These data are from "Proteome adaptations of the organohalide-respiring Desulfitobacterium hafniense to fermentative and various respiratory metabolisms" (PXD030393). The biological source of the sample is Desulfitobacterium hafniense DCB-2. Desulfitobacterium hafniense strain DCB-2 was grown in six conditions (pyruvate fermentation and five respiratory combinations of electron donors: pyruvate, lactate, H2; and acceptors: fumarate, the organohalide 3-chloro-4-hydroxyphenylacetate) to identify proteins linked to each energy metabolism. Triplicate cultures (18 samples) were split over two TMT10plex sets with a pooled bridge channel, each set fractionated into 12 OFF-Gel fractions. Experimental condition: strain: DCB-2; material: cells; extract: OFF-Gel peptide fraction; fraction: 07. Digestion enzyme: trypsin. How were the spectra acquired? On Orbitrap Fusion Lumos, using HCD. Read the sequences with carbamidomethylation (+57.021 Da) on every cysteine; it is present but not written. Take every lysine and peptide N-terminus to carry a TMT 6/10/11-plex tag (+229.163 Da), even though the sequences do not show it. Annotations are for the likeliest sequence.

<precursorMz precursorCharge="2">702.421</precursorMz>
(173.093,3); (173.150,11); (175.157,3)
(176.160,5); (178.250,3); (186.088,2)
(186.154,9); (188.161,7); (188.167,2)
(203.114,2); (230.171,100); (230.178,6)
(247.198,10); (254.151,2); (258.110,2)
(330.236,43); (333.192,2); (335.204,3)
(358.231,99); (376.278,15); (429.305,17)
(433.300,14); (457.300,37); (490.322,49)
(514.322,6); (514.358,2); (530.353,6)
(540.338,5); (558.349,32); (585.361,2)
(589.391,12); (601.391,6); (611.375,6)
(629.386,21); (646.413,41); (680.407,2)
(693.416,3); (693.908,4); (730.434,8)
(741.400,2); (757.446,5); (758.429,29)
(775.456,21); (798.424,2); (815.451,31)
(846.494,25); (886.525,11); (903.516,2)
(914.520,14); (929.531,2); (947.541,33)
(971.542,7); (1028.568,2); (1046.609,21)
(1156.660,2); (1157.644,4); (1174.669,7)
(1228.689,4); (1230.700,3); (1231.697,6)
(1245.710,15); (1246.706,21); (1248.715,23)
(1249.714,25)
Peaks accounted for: 376.278 is y1+ +K; 433.300 is y2+ +G; 490.322 is y3+ +G; 589.391 is y4+ +V; 646.413 is y5+ +G; 775.456 is y6+ +E; 846.494 is y7+ +A; 947.541 is y8+ +T; 1046.609 is y9+ +V; 358.231 is b1+ +Q; 457.300 is b2+ +V; 558.349 is b3+ +T; 629.386 is b4+ +A; 758.429 is b5+ +E; 815.451 is b6+ +G; 914.520 is b7+ +V; 971.542 is b8+ +G; 1028.568 is b9+ +G; 757.446 is y6-H2O+; 929.531 is y8-H2O+; 540.338 is b3-H2O+; 611.375 is b4-H2O+; 741.400 is b5-NH3+; 798.424 is b6-NH3+; 330.236 is a1+; 429.305 is a2+; 530.353 is a3+; 601.391 is a4+; 730.434 is a5+; 886.525 is a7+; 693.416 is precursor-H2O++; 693.908 is precursor-NH3++; 173.093 is int(TA); 258.110 is int(AEG); 230.171 is whole tag
Putative peptide: QVTAEGVGGK (firm, 99%)
Modified residues: only the fixed ones; Elemental formula: C55[13C]8H108N14[15N]2O19; Monoisotopic mass: 1402.8186 Da; Matched intensity: 79%; Backbone bonds with an ion: 9 of 9; Protein's organism: Desulfitobacterium hafniense; Measured neutral mass: 1402.827 Da; Stretches of unproven order: none